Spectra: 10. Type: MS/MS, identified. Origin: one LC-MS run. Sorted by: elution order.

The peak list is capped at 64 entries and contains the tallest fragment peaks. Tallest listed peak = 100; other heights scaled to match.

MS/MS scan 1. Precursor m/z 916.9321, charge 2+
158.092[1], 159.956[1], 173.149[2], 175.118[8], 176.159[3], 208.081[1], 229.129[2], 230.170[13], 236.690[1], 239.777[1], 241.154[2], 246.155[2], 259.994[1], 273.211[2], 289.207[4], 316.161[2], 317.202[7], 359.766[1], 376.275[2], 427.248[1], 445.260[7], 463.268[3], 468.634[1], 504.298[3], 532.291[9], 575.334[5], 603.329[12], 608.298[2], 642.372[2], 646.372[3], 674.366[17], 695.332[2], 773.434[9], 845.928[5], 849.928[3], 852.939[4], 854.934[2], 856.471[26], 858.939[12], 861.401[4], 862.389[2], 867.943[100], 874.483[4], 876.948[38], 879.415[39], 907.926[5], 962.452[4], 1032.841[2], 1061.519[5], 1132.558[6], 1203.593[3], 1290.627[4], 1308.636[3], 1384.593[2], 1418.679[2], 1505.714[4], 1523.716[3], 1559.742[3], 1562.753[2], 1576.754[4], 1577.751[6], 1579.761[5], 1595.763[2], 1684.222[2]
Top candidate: [+229.1629]-SQSAAVT[+79.9663]PSSSTSSAR
Reliability: 98%
Other possibilities: n/a
PTMs: a TMT 6/10/11-plex tag on the N-terminus and phosphorylation on T7 | Precursor mass error: -1.1 ppm | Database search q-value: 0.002
Assignments:
ion	m/z
y1 +R	175.118
y2 +A	246.155
y6	608.298
y7 +S	695.332
y9 +PS	879.415
b1 +[+229.1629]-S	317.202
b2 +Q	445.260
b3 +S	532.291
b4 +A	603.329
b5 +A	674.366
b6 +V	773.434
y1-NH3	158.092
y2-NH3	229.129
y3-NH3	316.161
y9-H2O	861.401
y9-NH3	862.389
y10-H3PO4	962.452
y11-H3PO4	1061.519
y12-H3PO4	1132.558
y13-H3PO4	1203.593
y14-H3PO4	1290.627
y15-H3PO4	1418.679
b2-H2O	427.248
b7-H3PO4	856.471
a1	289.207
a3	504.298
a4	575.334
a5	646.372
parent-H3PO4²⁺	867.943
parent-H2O²⁺	907.926
intact tag	230.170

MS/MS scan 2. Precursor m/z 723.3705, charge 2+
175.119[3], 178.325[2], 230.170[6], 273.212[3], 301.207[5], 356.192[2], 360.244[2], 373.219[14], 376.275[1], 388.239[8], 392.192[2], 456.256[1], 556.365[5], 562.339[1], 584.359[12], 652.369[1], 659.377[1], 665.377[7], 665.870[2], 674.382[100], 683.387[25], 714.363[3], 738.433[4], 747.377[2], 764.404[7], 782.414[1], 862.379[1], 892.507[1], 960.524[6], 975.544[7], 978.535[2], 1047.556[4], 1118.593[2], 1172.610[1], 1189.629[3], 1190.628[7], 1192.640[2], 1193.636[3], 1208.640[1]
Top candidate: [+229.1629]-ASPVPGPGT[+79.9663]PTR
Reliability: 99%
Other possibilities: n/a
PTMs: a TMT 6/10/11-plex tag on the N-terminus and phosphorylation on T9 | Precursor mass error: -1.0 ppm | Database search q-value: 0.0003
Assignments:
ion	m/z
y1 +R	175.119
y3 +PT	373.219
y8	862.379
b1 +[+229.1629]-A	301.207
b2 +S	388.239
b4 +PV	584.359
b6 +PG	738.433
b8 +PG	892.507
y3-NH3	356.192
y4-H3PO4	456.256
y8-H3PO4	764.404
y10-H3PO4	960.524
y11-H3PO4	1047.556
b9-H3PO4	975.544
a1	273.212
a2	360.244
a4	556.365
parent-H3PO4²⁺	674.382
parent-H2O²⁺	714.363
intact tag	230.170

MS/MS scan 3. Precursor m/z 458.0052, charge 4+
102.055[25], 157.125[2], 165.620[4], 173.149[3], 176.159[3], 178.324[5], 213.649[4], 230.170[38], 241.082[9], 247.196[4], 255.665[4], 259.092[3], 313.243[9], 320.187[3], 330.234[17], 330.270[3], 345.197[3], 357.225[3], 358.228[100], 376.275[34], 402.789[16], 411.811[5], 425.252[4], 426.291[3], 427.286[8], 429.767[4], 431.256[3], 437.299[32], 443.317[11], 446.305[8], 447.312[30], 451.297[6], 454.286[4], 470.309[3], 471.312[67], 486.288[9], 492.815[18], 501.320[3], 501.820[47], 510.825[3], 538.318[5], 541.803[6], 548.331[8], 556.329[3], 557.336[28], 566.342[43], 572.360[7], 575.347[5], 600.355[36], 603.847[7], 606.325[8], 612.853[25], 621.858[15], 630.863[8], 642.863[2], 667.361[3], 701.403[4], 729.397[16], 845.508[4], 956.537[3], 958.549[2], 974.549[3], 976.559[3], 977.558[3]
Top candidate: [+229.1629]-QLEEES[+79.9663]K[+229.1629]AK[+229.1629]
Reliability: 99%
Other possibilities: n/a
PTMs: a TMT 6/10/11-plex tag on the N-terminus, phosphorylation on S6, a TMT 6/10/11-plex tag on K7 and a TMT 6/10/11-plex tag on K9 | Precursor mass error: -1.9 ppm | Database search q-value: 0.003
Assignments:
ion	m/z
y1 +K[+229.1629]	376.275
y2 +A	447.312
y3²⁺ +K[+229.1629]	402.789
y4²⁺ +S[+79.9663]	486.288
b1 +[+229.1629]-Q	358.228
b2 +L	471.312
b3 +E	600.355
b4 +E	729.397
y4-H3PO4²⁺	437.299
y5-H3PO4²⁺	501.820
y5-H2O²⁺	541.803
y6-H3PO4²⁺	566.342
y6-H2O²⁺	606.325
y7-H3PO4²⁺	630.863
b2-NH3	454.286
b7-H3PO4²⁺	642.863
a1	330.234
a2	443.317
a3	572.360
a4	701.403
internal-EE-H2O	241.082
internal-EE	259.092
immonium E	102.055
intact tag	230.170

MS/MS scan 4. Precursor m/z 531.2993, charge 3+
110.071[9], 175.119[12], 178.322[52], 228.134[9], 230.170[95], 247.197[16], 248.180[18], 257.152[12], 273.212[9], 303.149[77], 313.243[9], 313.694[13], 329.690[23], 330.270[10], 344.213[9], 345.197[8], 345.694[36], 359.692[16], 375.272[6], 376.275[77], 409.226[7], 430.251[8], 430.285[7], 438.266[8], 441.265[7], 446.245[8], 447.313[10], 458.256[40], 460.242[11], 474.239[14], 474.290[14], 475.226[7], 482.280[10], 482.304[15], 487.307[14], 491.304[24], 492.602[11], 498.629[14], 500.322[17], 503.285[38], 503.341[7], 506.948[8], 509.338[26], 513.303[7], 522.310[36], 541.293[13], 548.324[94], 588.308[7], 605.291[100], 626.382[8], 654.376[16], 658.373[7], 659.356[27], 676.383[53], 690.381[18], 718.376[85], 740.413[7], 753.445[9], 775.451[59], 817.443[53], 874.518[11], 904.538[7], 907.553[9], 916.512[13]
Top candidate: [+229.1629]-NNM[+15.9949]IVVQGDK[+229.1629]
Reliability: 99%
Other possibilities: n/a
PTMs: a TMT 6/10/11-plex tag on the N-terminus, oxidation on M3 and a TMT 6/10/11-plex tag on K10 | Precursor mass error: -2.8 ppm | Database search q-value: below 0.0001
Assignments:
ion	m/z
y1 +K[+229.1629]	376.275
y2 +D	491.304
y3 +G	548.324
y4 +Q	676.383
y5 +V	775.451
y6 +V	874.518
b1 +[+229.1629]-N	344.213
b2 +N	458.256
b3 +M[+15.9949]	605.291
b4 +I	718.376
b5 +V	817.443
b6 +V	916.512
y4-H2O	658.373
y4-NH3	659.356
y4-H2O²⁺	329.690
b3-CH4SO	541.293
b4-CH4SO	654.376
b5-CH4SO	753.445
a4	690.381
internal-VQ	228.134
internal-NM[+15.9949]IV	474.239
intact tag	230.170

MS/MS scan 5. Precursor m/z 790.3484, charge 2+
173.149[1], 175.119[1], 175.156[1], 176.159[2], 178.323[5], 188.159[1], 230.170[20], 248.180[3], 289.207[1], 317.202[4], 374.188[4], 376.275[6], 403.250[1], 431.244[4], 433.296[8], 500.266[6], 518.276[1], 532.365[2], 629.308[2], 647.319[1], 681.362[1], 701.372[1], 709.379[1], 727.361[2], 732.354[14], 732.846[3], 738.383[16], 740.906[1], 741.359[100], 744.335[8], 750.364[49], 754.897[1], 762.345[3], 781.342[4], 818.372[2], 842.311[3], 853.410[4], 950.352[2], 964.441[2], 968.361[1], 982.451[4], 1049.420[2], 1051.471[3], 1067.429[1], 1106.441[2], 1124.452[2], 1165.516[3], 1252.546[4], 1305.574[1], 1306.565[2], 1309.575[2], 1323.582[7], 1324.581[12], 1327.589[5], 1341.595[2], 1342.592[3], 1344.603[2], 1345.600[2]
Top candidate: [+229.1629]-SNS[+79.9663]EDGC[+45.9877]VGK[+229.1629]
Reliability: 99%
Other possibilities: n/a
PTMs: a TMT 6/10/11-plex tag on the N-terminus, phosphorylation on S3, methylthio (MMTS) blocking on C7 and a TMT 6/10/11-plex tag on K10 | Precursor mass error: -0.2 ppm | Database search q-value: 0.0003
Assignments:
ion	m/z
y1 +K[+229.1629]	376.275
y2 +G	433.296
y3 +V	532.365
y4 +C[+45.9877]	681.362
y5 +G	738.383
y6 +D	853.410
y7 +E	982.451
b1 +[+229.1629]-S	317.202
b2 +N	431.244
b5 +S[+79.9663]ED	842.311
y7-H2O	964.441
y8-H3PO4	1051.471
y9-H3PO4	1165.516
b3-H3PO4	500.266
b4-H3PO4	629.308
b5-H3PO4	744.335
b7-H3PO4	950.352
b8-H3PO4	1049.420
b9-H3PO4	1106.441
a1	289.207
a2	403.250
parent-H3PO4²⁺	741.359
parent-H2O²⁺	781.342
intact tag	230.170

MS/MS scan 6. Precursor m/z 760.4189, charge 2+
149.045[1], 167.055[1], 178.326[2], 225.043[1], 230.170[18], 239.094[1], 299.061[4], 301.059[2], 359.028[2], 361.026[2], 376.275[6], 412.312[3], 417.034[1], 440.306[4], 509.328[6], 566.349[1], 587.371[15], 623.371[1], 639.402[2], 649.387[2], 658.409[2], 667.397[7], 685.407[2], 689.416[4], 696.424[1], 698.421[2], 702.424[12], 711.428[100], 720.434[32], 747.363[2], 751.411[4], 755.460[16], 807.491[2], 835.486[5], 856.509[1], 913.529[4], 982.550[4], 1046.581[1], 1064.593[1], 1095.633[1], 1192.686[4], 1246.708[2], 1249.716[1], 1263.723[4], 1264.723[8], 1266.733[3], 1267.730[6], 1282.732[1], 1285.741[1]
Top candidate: [+229.1629]-PLS[+79.9663]GTPAPNK[+229.1629]
Reliability: 99%
Other possibilities: n/a
PTMs: a TMT 6/10/11-plex tag on the N-terminus, phosphorylation on S3 and a TMT 6/10/11-plex tag on K10 | Precursor mass error: +1.3 ppm | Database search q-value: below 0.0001
Assignments:
ion	m/z
y1 +K[+229.1629]	376.275
y3 +PN	587.371
y4 +A	658.409
y5 +P	755.460
y6 +T	856.509
y7 +G	913.529
b2 +[+229.1629]-PL	440.306
y8-H3PO4	982.550
y9-H3PO4	1095.633
b3-H3PO4	509.328
b4-H3PO4	566.349
b5-H3PO4	667.397
b5-H2O	747.363
b7-H3PO4	835.486
b9-H3PO4	1046.581
a2	412.312
parent-H3PO4²⁺	711.428
parent-H2O²⁺	751.411
intact tag	230.170

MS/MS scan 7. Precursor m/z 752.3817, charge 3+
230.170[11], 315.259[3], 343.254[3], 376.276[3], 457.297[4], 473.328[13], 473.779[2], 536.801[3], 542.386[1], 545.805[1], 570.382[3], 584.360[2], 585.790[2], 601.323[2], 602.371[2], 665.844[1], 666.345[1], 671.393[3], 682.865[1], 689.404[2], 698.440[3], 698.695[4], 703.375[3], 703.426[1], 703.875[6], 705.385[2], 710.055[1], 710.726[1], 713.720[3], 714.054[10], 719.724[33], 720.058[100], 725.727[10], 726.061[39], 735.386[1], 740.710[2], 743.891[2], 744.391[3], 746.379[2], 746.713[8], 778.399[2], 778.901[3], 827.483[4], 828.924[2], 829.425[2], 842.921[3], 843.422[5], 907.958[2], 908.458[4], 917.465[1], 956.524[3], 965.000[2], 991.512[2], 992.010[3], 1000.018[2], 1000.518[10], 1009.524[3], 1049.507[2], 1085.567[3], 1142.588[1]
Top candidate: [+229.1629]-LNLQEEEGS[+79.9663]TRSEPK[+229.1629]
Reliability: 90%
Other possibilities: [+229.1629]-LNLQEEEGST[+79.9663]RSEPK[+229.1629] [5%]
Same sequence; the site is what is uncertain.
PTMs: a TMT 6/10/11-plex tag on the N-terminus, phosphorylation on S9 and a TMT 6/10/11-plex tag on K15 | Precursor mass error: -0.7 ppm
Assignments, taking the likeliest candidate:
ion	m/z
y1 +K[+229.1629]	376.276
y2 +P	473.328
y3 +E	602.371
y4 +S	689.404
y6²⁺ +TR	473.779
y8²⁺ +GS[+79.9663]	585.790
b1 +[+229.1629]-L	343.254
b2 +N	457.297
b3 +L	570.382
b4 +Q	698.440
b5 +E	827.483
b6 +E	956.524
b7 +E	1085.567
b8 +G	1142.588
y3-H2O	584.360
y4-H2O	671.393
y8-H3PO4²⁺	536.801
y9-H3PO4²⁺	601.323
y10-H3PO4²⁺	665.844
y14-H3PO4²⁺	907.958
b12-H3PO4²⁺	778.399
b13-H3PO4²⁺	842.921
a1	315.259
a3	542.386
parent-H3PO4³⁺	719.724
parent-H2O³⁺	746.379
parent-NH3³⁺	746.713
intact tag	230.170
y10-H3PO4²⁺+i	666.345
b12-H3PO4²⁺+i	778.901
b13-H3PO4²⁺+i	843.422

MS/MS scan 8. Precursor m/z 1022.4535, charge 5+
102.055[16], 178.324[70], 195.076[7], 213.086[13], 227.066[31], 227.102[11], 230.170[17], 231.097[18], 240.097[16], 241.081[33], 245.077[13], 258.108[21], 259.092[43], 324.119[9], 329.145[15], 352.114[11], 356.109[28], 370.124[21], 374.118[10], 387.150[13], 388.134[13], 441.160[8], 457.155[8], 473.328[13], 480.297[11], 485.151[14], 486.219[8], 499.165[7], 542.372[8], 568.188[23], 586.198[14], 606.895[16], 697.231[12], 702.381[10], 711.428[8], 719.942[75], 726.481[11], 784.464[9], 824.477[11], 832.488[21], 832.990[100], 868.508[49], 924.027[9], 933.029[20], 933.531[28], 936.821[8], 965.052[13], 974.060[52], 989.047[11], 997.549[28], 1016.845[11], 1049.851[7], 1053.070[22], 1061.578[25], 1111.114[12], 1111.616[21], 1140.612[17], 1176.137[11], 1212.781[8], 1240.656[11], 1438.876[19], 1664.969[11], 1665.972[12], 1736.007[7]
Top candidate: [+42.0106]-M[+15.9949]SDEETEQVEEQYEEEEEAQEEEVQEEAPEPEEK[+229.1629]PRPK[+229.1629]
Reliability: 90%
Other possibilities: n/a
PTMs: acetylation on the N-terminus, oxidation on M1, a TMT 6/10/11-plex tag on K34 and a TMT 6/10/11-plex tag on K38 | Precursor mass error: -6.9 ppm | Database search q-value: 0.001
Assignments:
ion	m/z
y2 +PK[+229.1629]	473.328
y4 +PR	726.481
y5²⁺ +K[+229.1629]	542.372
y6 +E	1212.781
y6²⁺	606.895
y8 +PE	1438.876
y8²⁺	719.942
y8³⁺	480.297
y9²⁺ +E	784.464
y10 +P	1664.969
y10²⁺	832.990
y11 +A	1736.007
y11²⁺	868.508
y12²⁺ +E	933.029
y13²⁺ +E	997.549
y14²⁺ +Q	1061.578
y15²⁺ +V	1111.114
y8-NH3²⁺	711.428
y10-NH3²⁺	824.477
y12-H2O²⁺	924.027
y14-NH3²⁺	1053.070
b2-CH4SO	213.086
b4-CH4SO	457.155
b5-CH4SO	586.198
internal-EAQ	329.145
internal-DEE-H2O	356.109
internal-EEE-H2O	370.124
internal-DEE	374.118
internal-EEQ	387.150
internal-EEE	388.134
internal-EQVE	486.219
immonium E	102.055
intact tag	230.170
y12²⁺+i	933.531
y15²⁺+i	1111.616
y10+i	1665.972

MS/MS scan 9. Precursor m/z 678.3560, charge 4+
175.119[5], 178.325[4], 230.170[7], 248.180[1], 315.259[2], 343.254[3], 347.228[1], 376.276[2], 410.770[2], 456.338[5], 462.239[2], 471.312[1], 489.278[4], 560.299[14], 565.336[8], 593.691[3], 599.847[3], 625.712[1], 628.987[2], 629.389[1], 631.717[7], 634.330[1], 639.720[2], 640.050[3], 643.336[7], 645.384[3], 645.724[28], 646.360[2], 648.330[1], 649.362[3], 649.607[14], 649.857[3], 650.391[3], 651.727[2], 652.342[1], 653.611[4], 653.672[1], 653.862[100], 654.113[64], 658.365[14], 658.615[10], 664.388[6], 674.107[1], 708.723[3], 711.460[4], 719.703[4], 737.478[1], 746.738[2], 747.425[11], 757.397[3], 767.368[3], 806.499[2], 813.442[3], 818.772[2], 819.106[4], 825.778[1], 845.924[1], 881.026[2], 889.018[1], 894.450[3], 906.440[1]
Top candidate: [+229.1629]-LLPTGPPHREPS[+79.9663]PVRYDNLSR
Reliability: 90%
Other possibilities: n/a
PTMs: a TMT 6/10/11-plex tag on the N-terminus and phosphorylation on S12 | Precursor mass error: -0.2 ppm | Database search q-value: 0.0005
Assignments:
ion	m/z
y1 +R	175.119
y4 +NLS	489.278
y6 +YD	767.368
y7²⁺ +R	462.239
y9²⁺ +PV	560.299
b1 +[+229.1629]-L	343.254
b2 +L	456.338
b5 +PTG	711.460
b10²⁺	664.388
y7-NH3	906.440
y11-H3PO4²⁺	643.336
b12-H3PO4²⁺	747.425
a1	315.259
parent-H3PO4⁴⁺	653.862
intact tag	230.170
parent-H3PO4⁴⁺+i	654.113

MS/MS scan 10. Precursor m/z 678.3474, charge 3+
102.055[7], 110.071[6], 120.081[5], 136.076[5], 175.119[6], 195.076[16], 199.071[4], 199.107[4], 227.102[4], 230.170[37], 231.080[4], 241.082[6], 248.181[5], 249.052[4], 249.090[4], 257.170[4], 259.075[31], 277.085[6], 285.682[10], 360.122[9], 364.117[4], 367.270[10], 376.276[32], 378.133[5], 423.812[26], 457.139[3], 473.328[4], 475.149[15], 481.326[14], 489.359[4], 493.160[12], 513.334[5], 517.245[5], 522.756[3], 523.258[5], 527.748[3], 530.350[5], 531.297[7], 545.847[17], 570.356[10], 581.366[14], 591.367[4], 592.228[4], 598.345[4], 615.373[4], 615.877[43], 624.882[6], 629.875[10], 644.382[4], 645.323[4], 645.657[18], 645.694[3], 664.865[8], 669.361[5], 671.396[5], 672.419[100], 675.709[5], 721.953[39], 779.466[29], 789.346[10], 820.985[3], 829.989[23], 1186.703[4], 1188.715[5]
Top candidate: [+42.0106]-SM[+15.9949]TDVLS[+79.9663]AEDIK[+229.1629]K[+229.1629]
Reliability: 99%
Other possibilities: n/a
PTMs: acetylation on the N-terminus, oxidation on M2, phosphorylation on S7, a TMT 6/10/11-plex tag on K12 and a TMT 6/10/11-plex tag on K13 | Precursor mass error: -0.1 ppm | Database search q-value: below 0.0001
Assignments:
ion	m/z
y1 +K[+229.1629]	376.276
y2²⁺ +K[+229.1629]	367.270
y3²⁺ +I	423.812
y4²⁺ +D	481.326
y5²⁺ +E	545.847
y6²⁺ +A	581.366
y7²⁺ +S[+79.9663]	664.865
b2 +[+42.0106]-SM[+15.9949]	277.085
b3 +T	378.133
b4 +D	493.160
b5 +V	592.228
y7-H3PO4²⁺	615.877
y8-H3PO4²⁺	672.419
y9-H3PO4²⁺	721.953
y10-H3PO4²⁺	779.466
y11-H3PO4²⁺	829.989
b2-H2O	259.075
b3-H2O	360.122
b4-H2O	475.149
a1	102.055
a2	249.090
parent-H3PO4³⁺	645.694
internal-M[+15.9949]TD	364.117
intact tag	230.170

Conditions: The origin of the sample is Mus musculus. Experimental condition: strain: C57BL/6J; material: quadriceps muscle; extract: TiO2 phosphopeptide enrichment (acetyl-lysine flow-through); sex: female; mixed groups: young, aged, aged + Corylin, pooled reference. The protein sample was treated with trypsin for digestion. MS instrument: Orbitrap Fusion Lumos.